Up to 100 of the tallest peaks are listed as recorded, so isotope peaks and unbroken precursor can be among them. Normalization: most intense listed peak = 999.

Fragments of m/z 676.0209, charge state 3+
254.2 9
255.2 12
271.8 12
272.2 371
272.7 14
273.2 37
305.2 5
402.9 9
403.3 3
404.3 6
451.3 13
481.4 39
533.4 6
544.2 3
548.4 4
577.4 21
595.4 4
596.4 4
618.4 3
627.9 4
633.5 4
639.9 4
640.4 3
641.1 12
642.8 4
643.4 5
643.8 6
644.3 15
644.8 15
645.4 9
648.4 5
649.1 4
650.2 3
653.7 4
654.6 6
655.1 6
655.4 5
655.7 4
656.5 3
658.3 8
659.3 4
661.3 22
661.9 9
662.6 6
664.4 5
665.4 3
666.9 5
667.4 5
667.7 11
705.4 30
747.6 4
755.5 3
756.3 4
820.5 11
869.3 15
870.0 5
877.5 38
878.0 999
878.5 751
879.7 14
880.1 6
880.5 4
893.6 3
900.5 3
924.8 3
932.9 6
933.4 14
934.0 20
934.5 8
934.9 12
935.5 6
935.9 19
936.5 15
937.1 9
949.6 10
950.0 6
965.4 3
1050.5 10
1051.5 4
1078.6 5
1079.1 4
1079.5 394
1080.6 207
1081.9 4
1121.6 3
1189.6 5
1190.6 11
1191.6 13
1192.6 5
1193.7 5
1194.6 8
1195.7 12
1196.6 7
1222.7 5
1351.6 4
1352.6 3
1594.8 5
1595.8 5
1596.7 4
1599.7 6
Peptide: [TMTpro]-VEGDNC[Carbamidomethyl]EVK[TMTpro]DPR
Reliability: probable, 90%
Mods: a TMTpro tag on the N-terminus, carbamidomethylation on C6 and a TMTpro tag on K9
Error: -1.9 ppm
Matched intensity: 42%
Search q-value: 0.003
Source protein: Cation-independent mannose-6-phosphate receptor (IGF2R, P11717)
Species: Homo sapiens
Explained peaks:
272.2,y2
661.3,y8²⁺
705.4,b4
878.0,b10²⁺
481.4,b6-H2O²⁺

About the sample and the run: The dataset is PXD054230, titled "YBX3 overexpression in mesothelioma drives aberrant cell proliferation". Sample source (organism): Homo sapiens. The study examines changes in RNA-binding proteins in malignant pleural mesothelioma using orthogonal organic phase separation (OOPS). Interfaces (RNA-bound proteins) and inputs (total proteome) of three patient-derived mesothelioma cell lines and healthy primary control cells grown under standard conditions were TMT-multiplexed and analysed, with each deposited result covering all cell lines. The proteins were cleaved with trypsin. Note that the data were acquired on Orbitrap Fusion Lumos with CID fragmentation. Fragment tolerance: 0.5 m/z.